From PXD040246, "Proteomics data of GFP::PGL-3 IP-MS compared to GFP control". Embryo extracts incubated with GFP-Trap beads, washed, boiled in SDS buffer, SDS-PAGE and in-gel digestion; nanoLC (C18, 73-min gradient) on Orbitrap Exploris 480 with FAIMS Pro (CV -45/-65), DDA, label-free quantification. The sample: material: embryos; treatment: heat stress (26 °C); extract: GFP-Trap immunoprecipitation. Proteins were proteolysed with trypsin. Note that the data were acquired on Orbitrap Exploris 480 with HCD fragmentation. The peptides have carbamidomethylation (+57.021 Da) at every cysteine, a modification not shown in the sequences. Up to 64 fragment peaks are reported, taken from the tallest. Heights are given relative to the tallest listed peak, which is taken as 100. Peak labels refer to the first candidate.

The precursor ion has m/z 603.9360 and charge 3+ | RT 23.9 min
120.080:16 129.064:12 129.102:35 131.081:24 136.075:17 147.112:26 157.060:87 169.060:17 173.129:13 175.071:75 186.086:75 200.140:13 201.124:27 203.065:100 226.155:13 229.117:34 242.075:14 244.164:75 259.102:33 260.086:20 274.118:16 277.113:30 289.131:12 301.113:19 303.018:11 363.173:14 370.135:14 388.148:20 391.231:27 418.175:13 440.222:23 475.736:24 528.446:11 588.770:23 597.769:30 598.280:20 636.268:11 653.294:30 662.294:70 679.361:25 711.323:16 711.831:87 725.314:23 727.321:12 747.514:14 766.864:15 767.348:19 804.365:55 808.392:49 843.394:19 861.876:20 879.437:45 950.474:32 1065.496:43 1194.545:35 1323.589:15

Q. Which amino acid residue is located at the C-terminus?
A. Lysine [K].

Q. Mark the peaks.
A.
147.112 y1 +K
244.164 y2 +P
391.231 y3 +F
679.361 y5 +CK
808.392 y6 +E
879.437 y7 +A
440.222 y7 2+
950.474 y8 +A
475.736 y8 2+
1065.496 y9 +D
1194.545 y10 +E
597.769 y10 2+
1323.589 y11 +E
662.294 y11 2+
711.831 y12 2+ +V
804.365 y14 2+ +GQ
861.876 y15 2+ +D
203.065 b2 +SD
260.086 b3 +G
388.148 b4 +Q
129.102 y1-H2O
226.155 y2-H2O
588.770 y10-H2O 2+
653.294 y11-H2O 2+
766.864 y13-H2O 2+
767.348 y13-NH3 2+
242.075 b3-H2O
370.135 b4-H2O
175.071 a2
186.086 int GQ
201.124 int VE-CO
229.117 int VE
289.131 int CK
301.113 int DGQ
418.175 int ECK
120.080 Imm-F

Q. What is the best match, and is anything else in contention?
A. SDGQVEEDAAECKFPK
Match probability: 99%
Could also be: none

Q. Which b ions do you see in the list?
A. b2, b3 and b4.

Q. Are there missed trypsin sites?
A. n = 1; after K13.

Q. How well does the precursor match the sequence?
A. We calculate m/z 603.9368, so the error is -1.4 ppm.

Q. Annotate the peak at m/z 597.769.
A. Assignment for m/z 597.769: y10 2+, i.e. the last 10 residues (EDAAECKFPK), charge 2+.